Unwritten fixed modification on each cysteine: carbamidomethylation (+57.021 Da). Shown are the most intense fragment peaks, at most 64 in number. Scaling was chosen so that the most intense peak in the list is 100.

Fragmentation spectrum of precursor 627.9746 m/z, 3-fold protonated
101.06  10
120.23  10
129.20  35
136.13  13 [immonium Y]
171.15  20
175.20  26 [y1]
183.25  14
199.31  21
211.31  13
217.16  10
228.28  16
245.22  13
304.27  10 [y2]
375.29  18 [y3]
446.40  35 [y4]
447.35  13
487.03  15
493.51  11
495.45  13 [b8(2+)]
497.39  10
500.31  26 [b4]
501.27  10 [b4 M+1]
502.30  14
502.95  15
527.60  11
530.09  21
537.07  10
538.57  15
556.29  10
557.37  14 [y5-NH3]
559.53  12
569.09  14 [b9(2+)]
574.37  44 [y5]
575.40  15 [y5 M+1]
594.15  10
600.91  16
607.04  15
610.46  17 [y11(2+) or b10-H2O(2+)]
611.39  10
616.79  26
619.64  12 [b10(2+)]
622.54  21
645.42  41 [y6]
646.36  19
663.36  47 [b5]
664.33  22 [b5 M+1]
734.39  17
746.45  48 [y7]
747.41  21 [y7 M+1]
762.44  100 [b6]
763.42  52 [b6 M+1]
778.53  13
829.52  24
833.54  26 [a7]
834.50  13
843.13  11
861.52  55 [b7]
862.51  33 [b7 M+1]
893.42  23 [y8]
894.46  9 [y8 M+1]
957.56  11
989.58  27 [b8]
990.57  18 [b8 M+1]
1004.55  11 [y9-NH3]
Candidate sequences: {"DRLDYVVQM(ox)TAQAAER": "99%"}
Formula: C78H128N24O28S
Bond coverage: 12 of 15
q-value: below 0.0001
Order not shown by the fragments: D1-D4

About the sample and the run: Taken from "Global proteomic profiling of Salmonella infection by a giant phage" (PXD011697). The study asks whether mass spectrometry can characterise the proteome of the giant Salmonella phage SPN3US during liquid infection of Salmonella Typhimurium. Cultures were infected with phage or mock-infected with buffer and sampled at several time points after infection. Whole-cell proteins were separated by SDS-PAGE and each lane was cut into slices for LC-MS/MS. Sample conditions: organism: Salmonella enterica serovar Typhimurium; material: cells; medium: M9CA medium with glucose. Protein cleavage by trypsin. Spectra were acquired on Orbitrap Fusion Lumos. Fragment m/z values are accurate only to about 0.5.